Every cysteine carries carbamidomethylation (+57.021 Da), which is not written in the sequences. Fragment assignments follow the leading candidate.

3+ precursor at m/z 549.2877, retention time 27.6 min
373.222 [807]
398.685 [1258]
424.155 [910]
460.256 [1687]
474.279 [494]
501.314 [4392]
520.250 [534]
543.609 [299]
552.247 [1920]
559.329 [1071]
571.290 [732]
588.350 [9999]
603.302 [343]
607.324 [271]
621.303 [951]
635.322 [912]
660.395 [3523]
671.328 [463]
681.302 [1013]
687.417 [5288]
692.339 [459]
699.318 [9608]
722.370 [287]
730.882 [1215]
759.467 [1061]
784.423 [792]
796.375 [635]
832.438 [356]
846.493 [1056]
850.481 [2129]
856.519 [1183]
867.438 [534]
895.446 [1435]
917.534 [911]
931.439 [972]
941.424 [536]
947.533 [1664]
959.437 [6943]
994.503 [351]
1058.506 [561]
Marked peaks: y(4)+ at 501.314 | y(5)+ +S at 588.350 | y(6)+ +V at 687.417 | y(7)+ +Y at 850.481 | y(8)+ +P at 947.533 | b(4)+ at 552.247 | b(5)+ +F at 699.318 | b(6)+ +P at 796.375 | b(6)++ at 398.685 | b(7)+ +Y at 959.437 | b(8)+ +V at 1058.506 | b(5)-CH4SO+ at 635.322 | b(5)-H2O+ at 681.302 | b(7)-H2O+ at 941.424 | b(8)-CH4SO+ at 994.503 | a(5)+ at 671.328 | a(7)+ at 931.439 | prec-NH3+++ at 543.609 | internal FM(ox)E at 424.155
Putative IDs:
* KFM(ox)EFPYVSPTRK [near certain]
Formula: C77H116N18O20S
Calculated monoisotopic mass: 1644.8334 Da
Error: +4.8 ppm
Explained intensity: 72%
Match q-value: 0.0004
Stretches of unproven order: K1-E4, P10-K13

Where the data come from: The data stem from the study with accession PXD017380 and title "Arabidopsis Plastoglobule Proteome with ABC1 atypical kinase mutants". The sample comes from Arabidopsis thaliana. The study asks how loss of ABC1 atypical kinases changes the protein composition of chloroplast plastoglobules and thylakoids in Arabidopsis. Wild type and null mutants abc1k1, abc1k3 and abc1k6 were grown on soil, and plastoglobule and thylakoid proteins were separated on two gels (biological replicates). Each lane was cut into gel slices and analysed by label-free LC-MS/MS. Conditions of this sample: strain: Col-0; time: 2.5 weeks growth; medium: soil, 16 hour photoperiod. Proteins were cut into peptides with trypsin. Measured on Q Exactive.